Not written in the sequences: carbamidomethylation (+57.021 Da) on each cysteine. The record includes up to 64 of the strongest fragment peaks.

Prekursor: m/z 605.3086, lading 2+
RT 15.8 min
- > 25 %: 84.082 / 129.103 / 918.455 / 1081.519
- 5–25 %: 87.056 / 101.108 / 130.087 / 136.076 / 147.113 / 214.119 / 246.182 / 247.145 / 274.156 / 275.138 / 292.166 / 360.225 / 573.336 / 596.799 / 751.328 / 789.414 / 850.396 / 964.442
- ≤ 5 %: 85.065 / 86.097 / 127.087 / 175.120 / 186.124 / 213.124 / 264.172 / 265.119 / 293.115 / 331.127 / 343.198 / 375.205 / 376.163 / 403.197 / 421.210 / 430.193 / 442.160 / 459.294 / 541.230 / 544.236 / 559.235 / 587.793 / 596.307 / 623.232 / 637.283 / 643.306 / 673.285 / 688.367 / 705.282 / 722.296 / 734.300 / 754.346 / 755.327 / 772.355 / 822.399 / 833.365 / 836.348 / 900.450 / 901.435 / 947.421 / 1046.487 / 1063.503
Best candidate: KYETDNVNVK - 0.99
Modifications: none; Formula: C52H84N14O19; Calculated monoisotopic mass: 1208.6037 Da; Precursor error: -0.9 ppm; Bond coverage: 9 of 9; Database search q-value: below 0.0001
Fragment ions: {"imm. K-NH3": 84.082, "y1-H2O": 129.103, "y8": 918.455, "y9": 1081.519, "y1": 147.113, "y3": 360.225, "y7": 789.414, "y1-NH3": 130.087, "y2": 246.182, "b8": 964.442, "y5": 573.336, "precursor-NH3++": 596.799, "imm. Y": 136.076, "b7": 850.396, "b6": 751.328, "imm. N": 87.056, "a1": 101.108, "b2": 292.166, "b2-H2O": 274.156, "int NV": 214.119, "b2-NH3": 275.138, "y6": 688.367, "y4": 459.294, "y3-NH3": 343.198, "b3": 421.210, "b3-H2O": 403.197, "y8-H2O": 900.450, "b5": 637.283, "b9": 1063.503, "int NV-CO": 186.124, "b8-NH3": 947.421, "int YE": 293.115, "b6-NH3": 734.300, "int YE-CO": 265.119, "b7-NH3": 833.365, "int TDNV": 430.193, "y8-NH3": 901.435, "precursor-H2O++": 596.307, "int TDN": 331.127, "a2": 264.172, "b9-NH3": 1046.487, "a7": 822.399, "b6++": 376.163}

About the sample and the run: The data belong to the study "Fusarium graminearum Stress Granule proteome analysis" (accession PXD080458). Origin (species): Fusarium graminearum. Proteins were digested with trypsin. The instrument was Q Exactive.